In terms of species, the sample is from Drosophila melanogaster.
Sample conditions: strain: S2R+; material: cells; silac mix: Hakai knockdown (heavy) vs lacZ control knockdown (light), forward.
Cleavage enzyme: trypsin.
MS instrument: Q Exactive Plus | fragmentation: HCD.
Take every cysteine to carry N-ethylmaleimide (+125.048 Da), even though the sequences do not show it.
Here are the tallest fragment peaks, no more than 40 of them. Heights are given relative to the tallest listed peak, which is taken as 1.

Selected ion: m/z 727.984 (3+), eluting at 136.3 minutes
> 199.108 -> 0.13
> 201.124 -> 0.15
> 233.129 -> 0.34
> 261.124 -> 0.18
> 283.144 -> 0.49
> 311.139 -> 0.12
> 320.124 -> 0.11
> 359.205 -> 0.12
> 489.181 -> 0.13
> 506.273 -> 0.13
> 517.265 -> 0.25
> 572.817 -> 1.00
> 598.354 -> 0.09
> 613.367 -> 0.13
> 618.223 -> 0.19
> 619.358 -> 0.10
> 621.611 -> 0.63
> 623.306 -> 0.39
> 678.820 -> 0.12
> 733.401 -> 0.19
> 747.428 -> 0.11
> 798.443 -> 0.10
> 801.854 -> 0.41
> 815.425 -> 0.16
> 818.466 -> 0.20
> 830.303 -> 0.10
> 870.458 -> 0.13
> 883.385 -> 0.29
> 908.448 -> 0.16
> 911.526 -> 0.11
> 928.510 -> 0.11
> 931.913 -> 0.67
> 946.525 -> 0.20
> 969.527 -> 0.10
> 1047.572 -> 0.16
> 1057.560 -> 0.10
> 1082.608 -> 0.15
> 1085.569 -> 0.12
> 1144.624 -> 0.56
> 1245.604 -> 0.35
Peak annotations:
320.124	b3
359.205	y3
489.181	internal PYC
506.273	y4
517.265	y8 2+
618.223	internal PYCE
619.358	y5
621.611	y14 3+
623.306	y10 2+
678.820	y11-H2O 2+
733.401	y6
801.854	y12 2+
830.303	internal PYCEPD
870.458	y7
883.385	y13 2+
931.913	y14 2+
1245.604	y10
Match: DGFPYCEPDYHNLFSPR
Probability correct: 0.99
PTMs: only the fixed ones
Calculated mass: 2180.9262 Da
Neutral mass: 2180.930 Da
Order taken from the database: D1-F3, C6-E7, P8-D9, S15-R17